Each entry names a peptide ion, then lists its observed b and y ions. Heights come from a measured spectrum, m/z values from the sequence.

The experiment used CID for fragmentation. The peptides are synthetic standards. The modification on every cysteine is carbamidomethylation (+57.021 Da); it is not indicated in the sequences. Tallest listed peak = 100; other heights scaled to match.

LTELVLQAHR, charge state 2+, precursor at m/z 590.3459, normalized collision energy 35
<peaks>
> pk 175.1190 8 y1+
> pk 215.1390 6 b2+
> pk 312.1779 25 y2+
> pk 344.1816 18 b3+
> pk 362.2166 3 y6++
> pk 383.2150 33 y3+
> pk 418.7587 6 y7++
> pk 457.2657 22 b4+
> pk 483.2800 54 y8++
> pk 503.2900 2 b9++
> pk 511.2736 65 y4+
> pk 533.8038 37 y9++
> pk 556.3341 31 b5+
> pk 624.3576 100 y5+
> pk 669.4182 13 b6+
> pk 723.4260 64 y6+
> pk 797.4767 7 b7+
> pk 836.5101 23 y7+
> pk 868.5139 9 b8+
> pk 965.5527 22 y8+
> pk 1005.5728 20 b9+
> pk 1066.6003 10 y9+
</peaks>

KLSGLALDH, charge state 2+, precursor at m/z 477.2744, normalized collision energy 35
<peaks>
> pk 156.0768 21 y1+
> pk 228.1161 1 y4++
> pk 242.1863 10 b2+
> pk 250.1656 1 b5++
> pk 271.1037 13 y2+
> pk 313.1689 1 y6++
> pk 329.2183 4 b3+
> pk 342.2262 1 b7++
> pk 356.6848 1 y7++
> pk 384.1878 9 y3+
> pk 386.2398 1 b4+
> pk 413.2269 1 y8++
> pk 455.2249 18 y4+
> pk 499.3239 8 b5+
> pk 568.3090 4 y5+
> pk 570.3610 6 b6+
> pk 625.3304 14 y6+
> pk 683.4450 12 b7+
> pk 712.3624 100 y7+
> pk 798.4720 53 b8+
> pk 825.4465 61 y8+
</peaks>

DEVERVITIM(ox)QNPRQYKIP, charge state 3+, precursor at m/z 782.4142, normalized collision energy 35
<peaks>
> pk 229.1547 2 y2+
> pk 245.0768 1 b2+
> pk 315.1481 1 b5++
> pk 344.1452 1 b3+
> pk 357.2496 1 y3+
> pk 364.6823 1 b6++
> pk 421.2243 1 b7++
> pk 451.2664 1 y7++
> pk 471.7482 2 b8++
> pk 473.1878 1 b4+
> pk 508.2878 1 y8++
> pk 520.3130 1 y4+
> pk 528.2902 1 b9++
> pk 572.3171 1 y9++
> pk 601.8079 4 b10++
> pk 629.2889 2 b5+
> pk 645.8348 2 y10++
> pk 648.3715 3 y5+
> pk 702.3768 4 y11++
> pk 722.8586 30 b12++
> pk 728.3574 7 b6+
> pk 771.3851 4 b13++
> pk 804.4727 1 y6+
> pk 809.4427 1 y13++
> pk 841.4414 10 b7+
> pk 849.4356 6 b14++
> pk 858.9769 1 y14++
> pk 901.5254 3 y7+
> pk 913.4649 12 b15++
> pk 937.0275 5 y15++
> pk 942.4891 5 b8+
> pk 994.9966 33 b16++
> pk 1001.5488 4 y16++
> pk 1015.5684 2 y8+
> pk 1051.0830 5 y17++
> pk 1055.5731 7 b9+
> pk 1059.0441 100 b17++
> pk 1115.5861 29 b18++
> pk 1115.6042 29 y18++
> pk 1143.6270 1 y9+
> pk 1202.6085 2 b10+
> pk 1290.6624 1 y10+
> pk 1330.6671 1 b11+
> pk 1444.7101 1 b12+
> pk 1988.9858 1 b16+
</peaks>

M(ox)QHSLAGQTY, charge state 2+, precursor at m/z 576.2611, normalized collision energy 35
<peaks>
> pk 182.0812 6 y1+
> pk 276.1013 1 b2+
> pk 283.1288 32 y2+
> pk 307.1418 1 b5++
> pk 371.1711 1 b7++
> pk 411.1874 2 y3+
> pk 413.1602 3 b3+
> pk 435.2003 9 b8++
> pk 468.2089 16 y4+
> pk 485.7242 100 b9++
> pk 500.1922 2 b4+
> pk 502.7434 1 y9++
> pk 539.2460 6 y5+
> pk 613.2762 11 b5+
> pk 652.3301 1 y6+
> pk 684.3134 25 b6+
> pk 739.3621 2 y7+
> pk 741.3348 8 b7+
> pk 869.3934 49 b8+
> pk 876.4210 1 y8+
> pk 970.4411 9 b9+
> pk 1004.4796 1 y9+
</peaks>

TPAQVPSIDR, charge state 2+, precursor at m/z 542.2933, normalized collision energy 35
<peaks>
> pk 175.1190 4 y1+
> pk 199.1077 4 b2+
> pk 270.1448 5 b3+
> pk 290.1459 1 y2+
> pk 294.1610 1 y5++
> pk 343.6952 1 y6++
> pk 398.2034 16 b4+
> pk 403.2299 1 y3+
> pk 407.7245 1 y7++
> pk 443.2431 3 y8++
> pk 490.2620 2 y4+
> pk 491.7694 24 y9++
> pk 497.2718 32 b5+
> pk 587.3148 100 y5+
> pk 594.3246 1 b6+
> pk 681.3566 1 b7+
> pk 686.3832 33 y6+
> pk 794.4407 1 b8+
> pk 814.4418 15 y7+
> pk 885.4789 16 y8+
> pk 909.4677 5 b9+
> pk 982.5316 1 y9+
</peaks>